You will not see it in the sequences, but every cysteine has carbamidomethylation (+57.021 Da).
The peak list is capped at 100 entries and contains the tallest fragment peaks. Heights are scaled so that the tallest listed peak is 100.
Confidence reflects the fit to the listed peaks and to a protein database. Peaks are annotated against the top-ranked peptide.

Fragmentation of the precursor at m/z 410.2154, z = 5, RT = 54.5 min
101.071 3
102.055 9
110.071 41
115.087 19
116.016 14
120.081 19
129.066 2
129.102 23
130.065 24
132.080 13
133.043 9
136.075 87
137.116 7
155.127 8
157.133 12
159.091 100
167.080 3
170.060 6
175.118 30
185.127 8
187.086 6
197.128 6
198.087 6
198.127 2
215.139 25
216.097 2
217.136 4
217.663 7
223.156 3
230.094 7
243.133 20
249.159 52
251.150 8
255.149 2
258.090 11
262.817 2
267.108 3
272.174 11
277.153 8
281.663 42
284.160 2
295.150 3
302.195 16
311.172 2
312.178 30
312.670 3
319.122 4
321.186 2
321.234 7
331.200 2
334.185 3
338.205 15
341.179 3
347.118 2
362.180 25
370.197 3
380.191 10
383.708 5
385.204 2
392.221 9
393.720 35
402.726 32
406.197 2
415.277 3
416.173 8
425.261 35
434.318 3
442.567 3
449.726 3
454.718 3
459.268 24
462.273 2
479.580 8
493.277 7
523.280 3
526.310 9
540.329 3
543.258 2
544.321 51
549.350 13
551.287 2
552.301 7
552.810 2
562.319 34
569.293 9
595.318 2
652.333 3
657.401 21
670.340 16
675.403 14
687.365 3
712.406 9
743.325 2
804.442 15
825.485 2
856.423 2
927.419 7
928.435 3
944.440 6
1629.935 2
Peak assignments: y1 (175.12), y2 (312.18), y3 (425.26), y4 (562.32), y4^2 (281.66), y5 (675.40), y5^2 (338.21), y6 (804.44), y6^2 (402.73), y7^2 (459.27), b2 (216.10), b6 (687.37), b8 (944.44), y2-NH3 (295.15), y6-H2O^2 (393.72), b2-H2O (198.09), b3-H2O (311.17), b5-NH3 (569.29), b6-NH3 (670.34), b7-H2O^2 (383.71), b8-NH3 (927.42), a1 (101.07), int. IE-CO (215.14), int. IH-CO (223.16), int. PC-CO (230.09), int. IE (243.13), int. IH (251.15), int. PC (258.09), int. CW-CO (319.12), int. CW (347.12), int. EIH-H2O (362.18), int. EIH (380.19), int. IEIH (493.28), imm E (102.06), imm H (110.07), imm C(cam) (133.04), imm W (159.09)
Proposed peptide: QSIKETPCWIEIHLHR
Assignment confidence: 99%
Mods: only the fixed ones
Molecular formula: C91H143N27O25S
Theoretical neutral mass: 2046.0469 Da
Mass error: -3.1 ppm
Explained intensity: 53%
Bond coverage: 10 of 15
Protein match: Mothers against decapentaplegic homolog 4 (SMAD4, Q13485)
Taxon: Homo sapiens

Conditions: Material from Homo sapiens was analysed. Recorded for this sample: extract: whole proteome; method: triplex SILAC (light/medium/heavy), basic reversed-phase fractionation, Q Exactive; silac mix: light lenalidomide 1 uM, medium lenalidomide 10 uM, heavy DMSO; fraction: 14. Cleaved with trypsin. Fragmentation: HCD.